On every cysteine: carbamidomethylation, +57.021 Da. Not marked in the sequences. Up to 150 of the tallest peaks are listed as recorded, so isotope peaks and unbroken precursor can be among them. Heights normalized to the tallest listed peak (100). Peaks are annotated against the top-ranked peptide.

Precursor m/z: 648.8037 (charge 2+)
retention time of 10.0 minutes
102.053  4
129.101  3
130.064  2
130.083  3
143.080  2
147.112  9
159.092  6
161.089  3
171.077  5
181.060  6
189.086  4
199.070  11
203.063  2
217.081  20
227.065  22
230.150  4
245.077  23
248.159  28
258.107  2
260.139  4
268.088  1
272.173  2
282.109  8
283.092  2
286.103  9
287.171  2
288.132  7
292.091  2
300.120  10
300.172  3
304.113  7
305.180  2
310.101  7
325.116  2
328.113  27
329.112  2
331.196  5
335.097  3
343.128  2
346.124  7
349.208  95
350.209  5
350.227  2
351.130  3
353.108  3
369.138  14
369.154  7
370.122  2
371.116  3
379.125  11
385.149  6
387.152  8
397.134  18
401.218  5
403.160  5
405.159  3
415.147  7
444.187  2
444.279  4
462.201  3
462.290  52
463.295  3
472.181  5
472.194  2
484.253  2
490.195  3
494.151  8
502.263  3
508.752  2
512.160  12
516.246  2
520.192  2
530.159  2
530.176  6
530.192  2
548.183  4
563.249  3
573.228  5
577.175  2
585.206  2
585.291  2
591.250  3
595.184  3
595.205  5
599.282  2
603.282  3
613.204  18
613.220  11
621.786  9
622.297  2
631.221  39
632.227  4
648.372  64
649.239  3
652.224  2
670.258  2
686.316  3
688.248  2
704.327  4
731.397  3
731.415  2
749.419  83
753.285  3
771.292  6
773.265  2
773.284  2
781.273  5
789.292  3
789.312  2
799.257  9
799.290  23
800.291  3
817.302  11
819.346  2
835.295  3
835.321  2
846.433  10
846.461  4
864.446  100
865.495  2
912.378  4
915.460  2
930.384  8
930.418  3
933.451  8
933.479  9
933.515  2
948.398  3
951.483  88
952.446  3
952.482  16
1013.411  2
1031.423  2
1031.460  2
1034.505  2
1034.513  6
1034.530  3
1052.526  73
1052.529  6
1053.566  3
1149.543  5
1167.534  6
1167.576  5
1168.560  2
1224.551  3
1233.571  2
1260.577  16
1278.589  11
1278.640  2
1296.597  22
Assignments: y1 +K at 147.112; y2 +T at 248.159; y3 +T at 349.208; y4 +I at 462.290; y6 +TW at 749.419; y7 +D at 864.446; y8 +S at 951.483; y9 +T at 1052.526; y10 +D at 1167.534; b2 +ED at 245.077; b3 +T at 346.124; b5 +SD at 548.183; b7 +TW at 835.321; b8 +I at 948.398; y1-H2O at 129.101; y2-H2O at 230.150; y3-H2O at 331.196; y4-H2O at 444.279; y6-H2O at 731.397; y7-H2O at 846.433; y8-H2O at 933.479; y9-H2O at 1034.513; y10-H2O at 1149.543; b2-H2O at 227.065; b3-H2O at 328.113; b4-H2O at 415.147; b5-H2O at 530.176; b6-H2O at 631.221; b7-H2O at 817.302; b8-H2O at 930.384; b9-H2O at 1031.423; a1 at 102.053; a2 at 217.081; a5 at 520.192; prec at 1296.597; int(TS-H2O) at 171.077; int(TS) at 189.086; int(TW-CO) at 260.139; int(WI-CO) at 272.173; int(DTS-H2O) at 286.103; int(TW) at 288.132; int(WI) at 300.172; int(DTS) at 304.113; int(DTW-H2O) at 385.149; int(TWI) at 401.218; int(DTW) at 403.160; int(TSDT) at 405.159; int(SDTW) at 490.195; int(TWIT) at 502.263; int(DTWI) at 516.246; imm(W) at 159.092; y3 isotope at 350.209; y4 isotope at 463.295; b6-H2O isotope at 632.227; y8 isotope at 952.482
Proposed sequence: EDTSDTWITTK
Posterior probability: 0.99
Next best: none in contention
PTMs: none | Elemental formula: C55H85N13O23 | Error: +3.6 ppm | Bonds covered: 9 of 10 | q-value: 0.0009 | Measured neutral mass: 1295.593 Da

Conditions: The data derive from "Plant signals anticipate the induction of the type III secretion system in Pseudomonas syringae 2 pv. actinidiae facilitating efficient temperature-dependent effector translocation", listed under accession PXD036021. The sample derives from Pseudomonas syringae. Secretome of Pseudomonas syringae pv. actinidiae biovar 3 was compared after 24 h in hrp-inducing minimal medium with or without kiwifruit or tomato leaf extract. The study asks how plant signals and temperature affect type III secretion and protein secretion. For digestion, trypsin was used. Run on TripleTOF 5600.